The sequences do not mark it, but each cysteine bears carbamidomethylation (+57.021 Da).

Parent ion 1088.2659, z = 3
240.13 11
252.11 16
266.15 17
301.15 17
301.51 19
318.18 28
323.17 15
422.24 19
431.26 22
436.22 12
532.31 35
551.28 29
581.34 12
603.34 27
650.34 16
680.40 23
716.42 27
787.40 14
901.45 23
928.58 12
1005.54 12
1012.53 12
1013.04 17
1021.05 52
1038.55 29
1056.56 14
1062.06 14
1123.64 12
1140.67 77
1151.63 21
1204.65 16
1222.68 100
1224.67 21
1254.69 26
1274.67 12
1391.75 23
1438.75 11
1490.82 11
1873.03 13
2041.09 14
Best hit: KQGPGLVTAADIAPPAGVEVHNPDLVLATLNGK
Probability correct: 0.99
Formula: C145H240N40O45
Monoisotopic mass: 3261.7721 Da
Mass error: +1.1 ppm
Cleavages seen: 16 of 32
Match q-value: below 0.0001
Observed mass: 3261.776 Da
Order taken from the database: K1-L6, T8-D11, P14-E19, P23-D24, N31-K33
Interpreted peaks: 240.13 b2-NH3, 252.11 int HN, 266.15 int APP, 301.15 y3-NH3, 318.18 y3, 323.17 int PPAG, 422.24 int PPAGV, 431.26 y4, 532.31 y5, 551.28 int PPAGVE, 581.34 b6, 603.34 y6, 680.40 b7, 716.42 y7, 928.58 y9, 1012.53 y20-NH3 2+, 1013.04 y20-NH3 2+ isotope, 1021.05 y20 2+, 1038.55 b11, 1056.56 y21 2+, 1062.06 b22 2+, 1123.64 y11-NH3, 1140.67 y11, 1151.63 b12, 1204.65 b13-H2O, 1222.68 b13, 1224.67 b25 2+, 1254.69 y12, 1391.75 y13, 1490.82 y14, 2041.09 y20

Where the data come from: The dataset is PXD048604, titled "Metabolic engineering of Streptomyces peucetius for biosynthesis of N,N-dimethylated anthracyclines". Derived from Streptomyces peucetius subsp. caesius. Proteins were digested with trypsin. Instrument: Q Exactive HF (fragmentation by HCD).